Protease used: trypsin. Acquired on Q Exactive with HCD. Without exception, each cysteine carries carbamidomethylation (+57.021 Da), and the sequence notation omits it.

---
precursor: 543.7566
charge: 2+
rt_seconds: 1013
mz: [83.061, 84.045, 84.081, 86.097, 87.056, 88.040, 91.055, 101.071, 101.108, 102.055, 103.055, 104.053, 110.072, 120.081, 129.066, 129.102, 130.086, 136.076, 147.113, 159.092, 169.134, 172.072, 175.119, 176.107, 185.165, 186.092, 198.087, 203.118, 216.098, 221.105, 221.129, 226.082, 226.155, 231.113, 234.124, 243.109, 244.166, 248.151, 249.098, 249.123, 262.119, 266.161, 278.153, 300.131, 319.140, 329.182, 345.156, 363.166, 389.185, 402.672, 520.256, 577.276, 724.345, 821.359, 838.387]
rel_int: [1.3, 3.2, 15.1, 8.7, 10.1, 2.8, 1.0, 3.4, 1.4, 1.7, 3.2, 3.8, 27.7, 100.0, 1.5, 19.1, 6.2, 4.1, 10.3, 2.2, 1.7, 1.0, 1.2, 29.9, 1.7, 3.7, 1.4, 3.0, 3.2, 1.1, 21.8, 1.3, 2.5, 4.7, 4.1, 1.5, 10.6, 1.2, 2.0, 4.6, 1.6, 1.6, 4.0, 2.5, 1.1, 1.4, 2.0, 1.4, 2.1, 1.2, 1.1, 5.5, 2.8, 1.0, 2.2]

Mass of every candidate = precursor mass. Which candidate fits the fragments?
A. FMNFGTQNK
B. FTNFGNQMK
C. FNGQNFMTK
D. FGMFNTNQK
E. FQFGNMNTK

Candidate B, FTNFGNQMK. The number of matched b and y ions is 1 for A, 8 for B, 3 for C, 1 for D and 1 for E.

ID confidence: confident, 99%
Peak annotations: 120.081 immonium F, 221.129 a2, 129.102 y1-H2O, 84.081 immonium K-NH3, 147.113 y1, 87.056 immonium N, 130.086 y1-NH3, 577.276 y5, 231.113 b2-H2O, 249.123 b2, 234.124 internal-NF-CO, 278.153 y2, 104.053 immonium M, 101.071 immonium Q, 216.098 internal-TN, 84.045 immonium Q-NH3, 724.345 y6, 300.131 internal-GNQ, 838.387 y7, 389.185 y3-NH3, 345.156 b3-H2O, 262.119 internal-NF, 243.109 internal-NQ, 198.087 internal-TN-H2O, 101.108 immonium K, 363.166 b3, 319.140 internal-NFG, 520.256 y4, 821.359 y7-NH3, 172.072 internal-GN